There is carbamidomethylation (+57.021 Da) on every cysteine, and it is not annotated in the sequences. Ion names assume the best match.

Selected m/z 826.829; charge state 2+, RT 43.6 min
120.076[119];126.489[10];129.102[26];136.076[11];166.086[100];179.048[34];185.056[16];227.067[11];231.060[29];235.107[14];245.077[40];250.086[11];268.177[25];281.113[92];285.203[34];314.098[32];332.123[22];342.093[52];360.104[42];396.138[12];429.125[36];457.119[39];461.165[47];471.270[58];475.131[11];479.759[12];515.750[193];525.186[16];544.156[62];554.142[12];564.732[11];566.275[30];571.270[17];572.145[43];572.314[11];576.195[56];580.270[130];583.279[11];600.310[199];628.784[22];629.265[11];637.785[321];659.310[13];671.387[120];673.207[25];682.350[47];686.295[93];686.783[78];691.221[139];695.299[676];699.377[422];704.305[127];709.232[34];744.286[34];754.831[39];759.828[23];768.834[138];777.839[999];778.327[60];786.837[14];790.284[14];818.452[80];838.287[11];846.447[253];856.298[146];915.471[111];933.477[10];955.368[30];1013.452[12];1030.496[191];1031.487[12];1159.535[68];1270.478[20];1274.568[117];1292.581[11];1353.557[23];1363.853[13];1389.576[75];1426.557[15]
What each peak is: y1 +F at 166.086, y2 +D at 281.113, y3 +D at 396.138, y4 +E at 525.186, b2 +KR at 285.203, b4 +GE at 471.270, b5 +E at 600.310, b6 +V at 699.377, b7 +F at 846.447, b8 +S[+79.9663] at 1013.452, b9^2 +D at 564.732, b10^2 +E at 629.265, b11^2 +D at 686.783, b12^2 +D at 744.286, y6-H3PO4 at 709.232, y7-H3PO4 at 856.298, y8-H3PO4 at 955.368, y11-H3PO4 at 1270.478, y12-H3PO4 at 1426.557, b2-NH3 at 268.177, b5-NH3 at 583.279, b6-NH3 at 682.350, b8-H3PO4 at 915.471, b9-H3PO4 at 1030.496, b9-H3PO4^2 at 515.750, b10-H3PO4 at 1159.535, b10-H3PO4^2 at 580.270, b11-H3PO4 at 1274.568, b11-H3PO4^2 at 637.785, b12-H3PO4 at 1389.576, b12-H3PO4^2 at 695.299, a5 at 572.314, a6 at 671.387, a7 at 818.452, p-H3PO4^2 at 777.839, internal DE-H2O at 227.067, internal DD at 231.060, internal DE at 245.077, internal DED-H2O at 342.093, internal DED at 360.104, internal DEDD at 475.131
Likeliest peptide: KRGEEVFS[+79.9663]DEDDF (0.98)
Bond coverage: 10 of 12
Source protein: Elongation factor 3 (SMACR_03040, A0A8S8ZNZ7)
Species: Sordaria macrospora

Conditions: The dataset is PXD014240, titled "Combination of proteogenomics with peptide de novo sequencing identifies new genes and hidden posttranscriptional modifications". Organism: Sordaria macrospora. Sample details: strain: R19027 (wild type); genotype: wild type; genome: PRJNA391581; material: mycelium; time: 7 days; medium: BMM liquid medium; method: trypsin digestion, pH 8. Digestion of the proteins employed trypsin.